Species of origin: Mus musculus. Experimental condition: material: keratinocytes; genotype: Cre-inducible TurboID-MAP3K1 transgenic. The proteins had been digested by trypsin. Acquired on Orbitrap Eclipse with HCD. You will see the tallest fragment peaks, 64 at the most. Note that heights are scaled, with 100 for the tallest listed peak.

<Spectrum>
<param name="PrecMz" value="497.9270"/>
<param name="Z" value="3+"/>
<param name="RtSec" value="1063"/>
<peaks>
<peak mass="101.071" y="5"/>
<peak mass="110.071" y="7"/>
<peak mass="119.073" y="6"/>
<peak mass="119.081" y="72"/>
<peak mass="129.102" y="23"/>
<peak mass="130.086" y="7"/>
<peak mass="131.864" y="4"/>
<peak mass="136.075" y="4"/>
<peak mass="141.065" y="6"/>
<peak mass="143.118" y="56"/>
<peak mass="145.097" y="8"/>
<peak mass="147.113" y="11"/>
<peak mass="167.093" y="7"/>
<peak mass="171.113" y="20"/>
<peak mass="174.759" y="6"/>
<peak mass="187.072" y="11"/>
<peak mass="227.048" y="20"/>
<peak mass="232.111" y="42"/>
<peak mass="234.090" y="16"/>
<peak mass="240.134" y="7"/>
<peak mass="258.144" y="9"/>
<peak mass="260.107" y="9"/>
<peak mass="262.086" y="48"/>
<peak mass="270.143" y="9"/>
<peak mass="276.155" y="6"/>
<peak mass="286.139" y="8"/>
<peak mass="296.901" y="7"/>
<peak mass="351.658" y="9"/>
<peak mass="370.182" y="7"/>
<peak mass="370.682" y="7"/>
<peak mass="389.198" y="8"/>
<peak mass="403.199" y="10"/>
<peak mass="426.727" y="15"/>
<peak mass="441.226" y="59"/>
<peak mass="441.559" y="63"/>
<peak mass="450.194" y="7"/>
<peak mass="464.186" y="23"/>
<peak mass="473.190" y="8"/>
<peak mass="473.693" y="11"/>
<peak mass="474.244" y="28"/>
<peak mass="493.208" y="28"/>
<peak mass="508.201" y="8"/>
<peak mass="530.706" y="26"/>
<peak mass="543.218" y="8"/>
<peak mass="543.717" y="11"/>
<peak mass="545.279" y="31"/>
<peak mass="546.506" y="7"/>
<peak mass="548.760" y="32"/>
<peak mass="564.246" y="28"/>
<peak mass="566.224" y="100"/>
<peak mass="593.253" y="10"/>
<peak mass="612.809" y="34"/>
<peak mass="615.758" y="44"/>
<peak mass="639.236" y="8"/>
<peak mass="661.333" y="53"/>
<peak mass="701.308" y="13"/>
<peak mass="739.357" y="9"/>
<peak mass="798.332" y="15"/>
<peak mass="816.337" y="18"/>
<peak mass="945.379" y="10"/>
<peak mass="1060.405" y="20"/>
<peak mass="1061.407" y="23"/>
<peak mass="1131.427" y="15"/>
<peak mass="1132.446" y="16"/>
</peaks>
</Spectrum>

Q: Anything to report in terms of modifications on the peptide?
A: Yes, this peptide has carbamidomethylation on H8.

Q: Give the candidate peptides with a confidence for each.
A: AVPKEDIH[+57.0215]AGGGGAR
Match probability: 0.90

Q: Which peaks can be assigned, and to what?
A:
imm H 110.071
a2 143.118
b2 171.113
y8 2+ 370.182
y9 2+ 426.727
y13 3+ 441.226
y13 3+ isotope 441.559
y6 474.244
y7 545.279
y11 2+ 548.760
y12 2+ 612.809
y13 2+ 661.333
y8 739.357